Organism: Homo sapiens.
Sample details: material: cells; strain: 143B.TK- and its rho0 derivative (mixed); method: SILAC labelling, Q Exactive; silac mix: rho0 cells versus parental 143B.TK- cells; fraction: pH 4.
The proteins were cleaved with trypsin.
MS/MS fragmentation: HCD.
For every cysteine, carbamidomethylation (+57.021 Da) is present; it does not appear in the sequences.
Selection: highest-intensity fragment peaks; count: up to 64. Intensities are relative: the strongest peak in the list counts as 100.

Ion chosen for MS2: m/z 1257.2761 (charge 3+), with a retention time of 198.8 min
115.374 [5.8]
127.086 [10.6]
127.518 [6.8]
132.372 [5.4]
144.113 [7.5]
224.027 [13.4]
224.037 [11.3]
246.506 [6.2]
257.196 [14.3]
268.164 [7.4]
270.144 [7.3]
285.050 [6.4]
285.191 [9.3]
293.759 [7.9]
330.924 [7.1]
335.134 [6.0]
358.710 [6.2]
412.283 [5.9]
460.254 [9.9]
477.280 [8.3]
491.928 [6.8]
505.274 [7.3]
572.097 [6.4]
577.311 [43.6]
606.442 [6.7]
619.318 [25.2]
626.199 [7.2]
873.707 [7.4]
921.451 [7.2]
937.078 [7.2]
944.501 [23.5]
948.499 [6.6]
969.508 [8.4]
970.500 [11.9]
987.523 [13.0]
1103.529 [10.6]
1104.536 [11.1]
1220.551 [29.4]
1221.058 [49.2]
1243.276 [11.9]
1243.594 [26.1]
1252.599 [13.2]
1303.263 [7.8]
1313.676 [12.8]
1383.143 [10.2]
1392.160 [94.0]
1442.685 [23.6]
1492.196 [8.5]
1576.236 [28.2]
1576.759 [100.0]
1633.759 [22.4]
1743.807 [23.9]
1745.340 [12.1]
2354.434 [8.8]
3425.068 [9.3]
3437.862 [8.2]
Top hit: [Carbamyl]-KIGYNPATVPFVPISGWHGDNMLEPSPNMPWFK
Reliability: highly likely
Modifications: carbamylation on the N-terminus | Formula: C176H253N43O46S2 | Calculated monoisotopic mass: 3768.8221 Da | Error: -4.2 ppm | Share of listed intensity explained: 49% | Protein match: Elongation factor 1-alpha 2 (EEF1A2, Q05639) | Protein positions: 180-212 | Organism: Homo sapiens | Order taken from the database: K1-I2, G3-Y4, P6-A7, T8-V9, P10-V12, P13-E24, P25-M29, P30-K33
Ions assigned:
144.113 a1
257.196 a2
268.164 b2-NH3
270.144 PAT internal
285.191 b2
335.134 GYN internal
477.280 a4
505.274 b4
577.311 y4
619.318 b5
969.508 b9-H2O
970.500 b9-NH3
987.523 b9
1103.529 y9
1104.536 y9 M+1
1220.551 y21++
1221.058 y21++ M+1
1313.676 b12-NH3
1383.143 y24-H2O++
1392.160 y24++
1492.196 y26++
1576.236 y28++